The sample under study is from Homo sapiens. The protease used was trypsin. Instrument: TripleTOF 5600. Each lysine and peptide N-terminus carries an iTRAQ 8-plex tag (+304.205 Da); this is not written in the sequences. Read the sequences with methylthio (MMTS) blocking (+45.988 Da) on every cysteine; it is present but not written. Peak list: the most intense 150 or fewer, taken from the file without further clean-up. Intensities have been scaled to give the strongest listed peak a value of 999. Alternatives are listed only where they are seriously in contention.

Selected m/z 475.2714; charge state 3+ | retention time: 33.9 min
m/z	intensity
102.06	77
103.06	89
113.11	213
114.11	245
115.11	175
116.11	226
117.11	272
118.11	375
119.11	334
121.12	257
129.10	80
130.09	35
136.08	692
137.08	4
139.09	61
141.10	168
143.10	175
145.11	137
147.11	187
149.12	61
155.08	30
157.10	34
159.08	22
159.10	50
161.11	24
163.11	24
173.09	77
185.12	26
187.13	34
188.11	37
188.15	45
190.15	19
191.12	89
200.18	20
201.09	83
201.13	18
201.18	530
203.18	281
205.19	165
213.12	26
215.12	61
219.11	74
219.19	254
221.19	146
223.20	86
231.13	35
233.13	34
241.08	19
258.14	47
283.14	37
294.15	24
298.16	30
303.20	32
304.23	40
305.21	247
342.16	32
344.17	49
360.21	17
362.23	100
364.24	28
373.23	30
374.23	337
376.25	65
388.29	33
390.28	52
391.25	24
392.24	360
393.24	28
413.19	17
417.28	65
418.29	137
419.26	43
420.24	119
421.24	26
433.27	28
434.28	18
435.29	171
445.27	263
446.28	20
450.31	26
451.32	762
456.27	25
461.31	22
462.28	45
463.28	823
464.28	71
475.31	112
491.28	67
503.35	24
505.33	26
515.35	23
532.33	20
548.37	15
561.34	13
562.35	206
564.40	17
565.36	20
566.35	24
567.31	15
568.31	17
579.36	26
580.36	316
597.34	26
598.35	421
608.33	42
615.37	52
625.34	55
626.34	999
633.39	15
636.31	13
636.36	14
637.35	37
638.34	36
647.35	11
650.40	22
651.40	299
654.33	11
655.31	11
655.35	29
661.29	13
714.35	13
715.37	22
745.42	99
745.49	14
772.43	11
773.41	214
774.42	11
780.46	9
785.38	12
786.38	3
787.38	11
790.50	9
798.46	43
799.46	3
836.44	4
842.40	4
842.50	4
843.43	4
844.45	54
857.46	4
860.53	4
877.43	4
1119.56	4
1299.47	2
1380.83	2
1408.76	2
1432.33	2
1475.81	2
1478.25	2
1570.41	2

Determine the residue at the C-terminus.
That is lysine (K).

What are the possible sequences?
SAYFAEK
Reliability: 99%
Lower-ranked matches: -

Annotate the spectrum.
451.32 is y1; 580.36 is y2; 651.40 is y3; 798.46 is y4; 392.24 is b1; 463.28 is b2; 626.34 is b3; 773.41 is b4; 844.45 is b5; 434.28 is y1-17; 562.35 is y2-18; 633.39 is y3-18; 445.27 is b2-18; 608.33 is b3-18; 364.24 is a1; 435.29 is a2; 598.35 is a3; 173.09 is internal AE-28; 201.09 is internal AE; 102.06 is Imm-E; 136.08 is Imm-Y; 305.21 is tag ion; 113.11 is reporter ion; 114.11 is reporter ion; 115.11 is reporter ion; 116.11 is reporter ion; 117.11 is reporter ion; 118.11 is reporter ion; 119.11 is reporter ion; 121.12 is reporter ion; 137.08 is Imm-Y M+1; 393.24 is b1 M+1; 464.28 is b2 M+1; 774.42 is b4 M+1; 799.46 is y4 M+1